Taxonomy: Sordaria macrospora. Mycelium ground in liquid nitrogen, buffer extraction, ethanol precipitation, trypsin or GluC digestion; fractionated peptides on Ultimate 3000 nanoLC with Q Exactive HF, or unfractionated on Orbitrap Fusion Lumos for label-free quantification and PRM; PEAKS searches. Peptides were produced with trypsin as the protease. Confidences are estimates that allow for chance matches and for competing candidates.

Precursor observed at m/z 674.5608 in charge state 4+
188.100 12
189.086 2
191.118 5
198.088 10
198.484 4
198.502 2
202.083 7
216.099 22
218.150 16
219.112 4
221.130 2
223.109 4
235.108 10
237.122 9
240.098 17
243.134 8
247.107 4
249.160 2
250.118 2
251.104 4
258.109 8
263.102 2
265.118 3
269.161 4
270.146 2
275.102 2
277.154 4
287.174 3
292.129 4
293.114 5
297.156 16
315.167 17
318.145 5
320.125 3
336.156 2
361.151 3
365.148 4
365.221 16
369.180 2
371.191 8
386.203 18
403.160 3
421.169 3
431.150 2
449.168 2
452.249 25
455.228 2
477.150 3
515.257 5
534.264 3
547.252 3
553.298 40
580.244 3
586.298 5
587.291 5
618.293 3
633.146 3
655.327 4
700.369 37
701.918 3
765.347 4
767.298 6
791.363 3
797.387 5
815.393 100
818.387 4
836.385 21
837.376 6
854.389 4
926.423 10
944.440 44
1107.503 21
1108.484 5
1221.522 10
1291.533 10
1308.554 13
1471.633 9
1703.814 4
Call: NTVAFASYLEQYSNYEDFTSFAK (confidence 99%)
PTMs: none; Elemental formula: C124H171N27O41; Precursor mass error: +0.6 ppm; Intensity explained: 87%; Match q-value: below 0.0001; Source protein: tripeptidyl-peptidase II (SMACR_08129, A0A8S8ZGP7); Residues: 225-247; Species: Sordaria macrospora; Neutral mass: 2694.214 Da; Order not fixed by the main ion series: N1-T2, F5-Y8, L9-Q11, A22-K23
Fragment assignments:
218.150	y2+
365.221	y3+
452.249	y4+
553.298	y5+
277.154	y5++
700.369	y6+
815.393	y7+
944.440	y8+
1107.503	y9+
1221.522	y10+
1308.554	y11+
1471.633	y12+
216.099	b2+
315.167	b3+
386.203	b4+
854.389	b8+
797.387	y7-H2O+
926.423	y8-H2O+
1291.533	y11-NH3+
198.088	b2-H2O+
297.156	b3-H2O+
369.180	b4-NH3+
515.257	b5-H2O+
586.298	b6-H2O+
587.291	b6-NH3+
836.385	b8-H2O+
837.376	b8-NH3+
188.100	a2+
287.174	a3+
189.086	TS internal
191.118	AF-CO internal
202.083	SN internal
219.112	AF internal
223.109	SY-CO internal
235.108	SF internal
240.098	EQ-H2O internal
243.134	LE internal
251.104	SY internal
258.109	EQ internal
263.102	DF internal
265.118	YE-CO internal
275.102	YE-H2O internal
292.129	QY internal
293.114	YE internal
318.145	FTS-H2O internal
336.156	FTS internal
365.148	YSN internal
371.191	LEQ internal
403.160	EQY-H2O internal
421.169	EQY internal